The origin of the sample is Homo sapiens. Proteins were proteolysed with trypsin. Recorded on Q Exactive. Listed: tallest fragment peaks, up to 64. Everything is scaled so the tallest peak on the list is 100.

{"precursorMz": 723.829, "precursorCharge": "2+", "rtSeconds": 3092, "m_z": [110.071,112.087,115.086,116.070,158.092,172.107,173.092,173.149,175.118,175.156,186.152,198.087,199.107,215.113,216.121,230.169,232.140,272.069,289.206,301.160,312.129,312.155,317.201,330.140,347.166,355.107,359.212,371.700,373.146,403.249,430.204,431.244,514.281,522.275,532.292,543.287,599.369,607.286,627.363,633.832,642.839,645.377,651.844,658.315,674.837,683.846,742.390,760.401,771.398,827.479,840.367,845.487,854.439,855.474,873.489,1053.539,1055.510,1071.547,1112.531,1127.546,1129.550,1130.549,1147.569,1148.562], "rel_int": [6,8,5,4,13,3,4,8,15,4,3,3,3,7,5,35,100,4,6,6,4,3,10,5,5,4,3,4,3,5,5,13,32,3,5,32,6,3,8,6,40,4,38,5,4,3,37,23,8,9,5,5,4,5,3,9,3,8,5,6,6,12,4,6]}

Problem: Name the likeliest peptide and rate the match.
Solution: (tmt)-SNT(ph)LDIM(ox)DGR (high)

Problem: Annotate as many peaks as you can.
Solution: immonium R-NH3 (112.09); y1-NH3 (158.09); y1 (175.12); y2-NH3 (215.11); intact tag (230.17); y2 (232.14); a1 (289.21); b1 (317.20); y3-NH3 (330.14); y3 (347.17); a2 (403.25); y4-CH4SO (430.20); b2 (431.24); b3-H3PO4 (514.28); y5-CH4SO (543.29); y5 (607.29); b4-H3PO4 (627.36); y6-CH4SO (658.32); parent-H3PO4 2+ (674.84); b5-H3PO4 (742.39); y7-CH4SO (771.40); b5 (840.37); b6-H3PO4 (855.47)